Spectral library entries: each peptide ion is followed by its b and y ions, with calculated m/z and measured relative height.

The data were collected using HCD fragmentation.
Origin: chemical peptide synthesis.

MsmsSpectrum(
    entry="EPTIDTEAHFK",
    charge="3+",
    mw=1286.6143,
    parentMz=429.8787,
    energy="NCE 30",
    x=[147.113,227.103,251.642,294.181,366.687,424.201,431.240,480.743,502.277,556.261,631.320,732.367,847.394,960.479],
    RelativeIntensity=[18,2,7,30,27,45,26,12,46,3,74,35,100,3],
    annotation=["y1","b2","y4^2","y2","y6^2","y7^2","y3","y8^2","y4","b5","y5","y6","y7","y8"]
)

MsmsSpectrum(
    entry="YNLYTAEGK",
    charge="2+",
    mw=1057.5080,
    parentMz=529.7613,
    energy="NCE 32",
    x=[147.113,204.134,278.114,333.177,334.666,391.198,404.214,505.262,668.325,781.409,895.452],
    RelativeIntensity=[4,35,100,22,1,15,30,85,78,73,30],
    annotation=["y1","y2","b2","y3","y6^2","b3","y4","y5","y6","y7","y8"]
)

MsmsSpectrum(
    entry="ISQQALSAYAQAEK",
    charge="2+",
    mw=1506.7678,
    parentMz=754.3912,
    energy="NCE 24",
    x=[147.113,201.123,276.155,329.182,347.193,434.214,457.241,475.251,490.756,526.275,528.278,546.288,590.304,641.362,654.333,697.849,709.352,728.394,780.389,799.431,867.421,962.494,980.505,1033.531,1051.542,1161.590,1179.600,1232.627,1307.659,1361.670,1394.691],
    RelativeIntensity=[6,5,6,7,16,1,21,11,1,1,44,21,5,19,23,11,31,4,37,4,100,5,69,4,52,3,29,1,2,2,3],
    annotation=["y1","b2","y2","b3","y3","y8^2","b4","y4","y9^2","y10^2","b5","y5","y11^2","b6","y12^2","y13^2","y6","b7","y7","b8","y8","b9","y9","b10","y10","b11","y11","b12","y12","b13","y13"]
)

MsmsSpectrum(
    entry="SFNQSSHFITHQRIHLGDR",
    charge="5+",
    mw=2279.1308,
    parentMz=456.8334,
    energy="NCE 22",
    x=[175.119,230.629,235.108,347.167,377.876,411.558,433.751,449.253,460.251,498.276,524.255,543.962,566.310,572.973,601.984,607.636,616.834,644.670,645.331,673.376,682.684,746.910],
    RelativeIntensity=[6,3,52,6,3,2,3,5,4,20,5,8,6,13,100,4,11,16,8,4,5,3],
    annotation=["y1","y4^2","b2","y3","y9^3","y10^3","y7^2","y11^3","y4","y12^3","b13^3","y13^3","y9^2","y14^3","y15^3","b15^3","y10^2","y16^3","b16^3","y11^2","y17^3","y12^2"]
)

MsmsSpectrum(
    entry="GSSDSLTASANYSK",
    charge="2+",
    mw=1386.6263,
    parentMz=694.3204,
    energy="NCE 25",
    x=[145.061,147.113,234.145,347.120,397.208,434.152,547.236,582.288,622.294,648.284,669.320,719.321,740.357,841.405,954.489,991.433,1041.521,1156.548,1243.580],
    RelativeIntensity=[6,8,12,12,5,10,15,14,5,8,38,6,45,100,24,4,17,7,3],
    annotation=["b2","y1","y2","b4","y3","b5","b6","y5","y12^2","b7","y6","b8","y7","y8","y9","b11","y10","y11","y12"]
)

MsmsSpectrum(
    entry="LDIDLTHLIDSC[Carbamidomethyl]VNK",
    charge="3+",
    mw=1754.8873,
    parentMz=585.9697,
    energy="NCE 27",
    x=[147.113,229.118,261.156,304.147,342.202,360.224,361.661,404.714,418.203,457.229,461.256,474.745,517.798,520.255,543.274,570.313,575.311,593.798,607.287,650.340,671.361,698.842,707.853,722.314,764.395,808.420,821.909,835.398,921.504,948.482,1034.588,1085.541,1149.615,1186.589,1299.673,1414.699],
    RelativeIntensity=[2,38,5,1,3,1,1,2,1,3,1,1,1,1,10,1,1,11,8,17,1,2,58,11,100,4,72,10,4,6,1,3,1,1,1,1],
    annotation=["y1","b2","y2","y5^2","b3","y3","y6^2","b7^2","y7^2","b4","b8^2","y8^2","b9^2","y4","y9^2","b5","b10^2","y10^2","y5","y11^2","b6","b12^2","y12^2","y6","y13^2","b7","y14^2","y7","b8","y8","b9","y9","b10","y10","y11","y12"]
)

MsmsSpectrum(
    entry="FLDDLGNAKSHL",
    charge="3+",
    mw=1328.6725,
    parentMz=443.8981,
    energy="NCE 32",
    x=[132.102,261.160,269.161,356.193,363.698,420.240,484.288,535.267,555.325,669.368,726.389,839.473],
    RelativeIntensity=[100,16,44,39,38,47,17,42,38,18,90,23],
    annotation=["y1","b2","y2","y3","y7^2","y8^2","y4","y10^2","y5","y6","y7","y8"]
)

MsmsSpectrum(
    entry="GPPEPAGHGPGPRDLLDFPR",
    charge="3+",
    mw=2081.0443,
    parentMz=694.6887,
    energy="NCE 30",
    x=[155.081,175.119,252.134,272.172,381.177,419.240,670.359,738.889,760.435,767.400,802.918,832.413,851.445,875.462,915.966,964.492],
    RelativeIntensity=[36,2,11,2,13,28,6,3,2,4,6,4,87,2,13,100],
    annotation=["b2","y1","b3","y2","b4","y3","y12^2","y13^2","y6","y14^2","y15^2","b17^2","y16^2","y7","y17^2","y18^2"]
)

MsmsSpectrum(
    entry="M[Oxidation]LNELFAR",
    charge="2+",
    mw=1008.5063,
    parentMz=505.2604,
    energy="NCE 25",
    x=[175.119,246.156,253.658,261.127,375.170,375.201,393.224,431.743,504.212,506.309,617.296,635.351,749.394,764.365,835.402,862.478],
    RelativeIntensity=[8,19,1,35,8,2,34,1,10,25,4,27,100,1,1,13],
    annotation=["y1","y2","y4^2","b2","b3","y6^2","y3","y7^2","b4","y4","b5","y5","y6","b6","b7","y7"]
)

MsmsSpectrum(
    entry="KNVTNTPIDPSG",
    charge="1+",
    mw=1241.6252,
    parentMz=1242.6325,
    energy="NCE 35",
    x=[163.071,243.145,260.124,342.214,375.151,443.261,557.304,585.288,658.352,686.336,755.405,868.489,901.426,983.516,1167.600],
    RelativeIntensity=[2,10,39,25,33,28,24,65,85,17,8,20,2,100,3],
    annotation=["y2","b2","y3","b3","y4","b4","b5","y6","b6","y7","b7","b8","y9","b9","b11"]
)

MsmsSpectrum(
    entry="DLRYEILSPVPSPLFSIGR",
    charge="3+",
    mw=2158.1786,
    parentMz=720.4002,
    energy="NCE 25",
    x=[395.235,432.257,487.277,495.766,544.293,579.325,585.338,593.827,628.854,642.353,677.325,692.409,789.462,876.494,903.493,973.547,990.525,1072.615,1186.647,1256.700],
    RelativeIntensity=[23,3,86,10,16,7,8,6,5,2,2,3,20,6,16,100,35,2,40,2],
    annotation=["y7^2","y4","y9^2","b8^2","b9^2","y5","y11^2","b10^2","y12^2","b11^2","b5","y6","y7","y8","b7","y9","b8","y10","b10","y12"]
)

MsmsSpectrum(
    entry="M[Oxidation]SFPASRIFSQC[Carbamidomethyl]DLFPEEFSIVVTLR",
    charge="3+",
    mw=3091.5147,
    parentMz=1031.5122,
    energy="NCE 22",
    x=[175.119,235.075,288.203,382.143,389.251,488.319,550.233,587.388,634.808,645.359,700.472,714.824,718.893,772.337,787.504,793.366,828.879,902.413,906.450,934.572,950.940,1015.461,1020.509,1053.519,1063.615,1079.982,1140.551,1192.657,1253.574,1268.609,1289.710,1303.109,1307.670,1356.197,1436.778,1656.751,1803.819],
    RelativeIntensity=[2,8,2,12,9,6,2,7,1,70,3,4,24,32,9,2,45,46,4,8,2,2,5,8,5,3,3,4,2,3,100,3,2,10,15,4,11],
    annotation=["y1","b2","y2","b3","y3","y4","b5","y5","b11^2","y11^2","y6","b12^2","y12^2","b13^2","y7","b7","b14^2","b15^2","b8","y8","b16^2","b17^2","y17^2","b9","y9","b18^2","b10","y10","b21^2","b11","y11","b22^2","y22^2","y23^2","y12","b14","b15"]
)